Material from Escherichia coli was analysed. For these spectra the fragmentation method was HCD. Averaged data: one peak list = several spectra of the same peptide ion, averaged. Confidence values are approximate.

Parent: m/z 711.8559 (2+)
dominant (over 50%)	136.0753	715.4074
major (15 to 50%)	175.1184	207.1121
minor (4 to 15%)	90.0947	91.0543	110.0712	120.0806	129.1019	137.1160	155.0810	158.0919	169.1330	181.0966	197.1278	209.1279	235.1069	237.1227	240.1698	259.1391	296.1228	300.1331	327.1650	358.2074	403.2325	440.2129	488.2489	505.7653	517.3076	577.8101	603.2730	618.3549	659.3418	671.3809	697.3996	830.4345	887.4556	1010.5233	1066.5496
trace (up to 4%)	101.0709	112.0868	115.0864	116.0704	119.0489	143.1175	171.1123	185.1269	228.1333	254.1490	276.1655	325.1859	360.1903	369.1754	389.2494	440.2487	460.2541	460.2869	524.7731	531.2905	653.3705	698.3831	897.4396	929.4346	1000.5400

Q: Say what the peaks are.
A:
y1 +R	175.12
y2 +T	276.17
y3 +L	389.25
y4 +A	460.29
y5 +G	517.31
y6 +T	618.35
y7 +P	715.41
y7^2+	358.21
y8 +D	830.43
y9 +G	887.46
y10 +I	1000.54
b2 +YA	235.11
y1-NH3	158.09
y2-NH3	259.14
y7-H2O	697.40
y7-NH3	698.38
a2	207.11
int. IG-CO	143.12
int. IG	171.11
int. AL	185.13
int. PTGA	327.17
int. PTGAL	440.25
Imm-R-NH3	112.09
Imm-Y	136.08

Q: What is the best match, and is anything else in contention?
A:
* YAM(+57.02)IGDPTGALTR - 0.95
* (+57.02)-YAMIGDPTGALTR - 0.05
Positional isomers that this scan does not fully resolve.

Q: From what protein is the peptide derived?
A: Alkyl hydroperoxide reductase C (ahpC, P0AE08), residues 94 to 106.

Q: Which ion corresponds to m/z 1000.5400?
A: m/z 1000.5400, ion y10, the last 10 residues (IGDPTGALTR), charge 1+.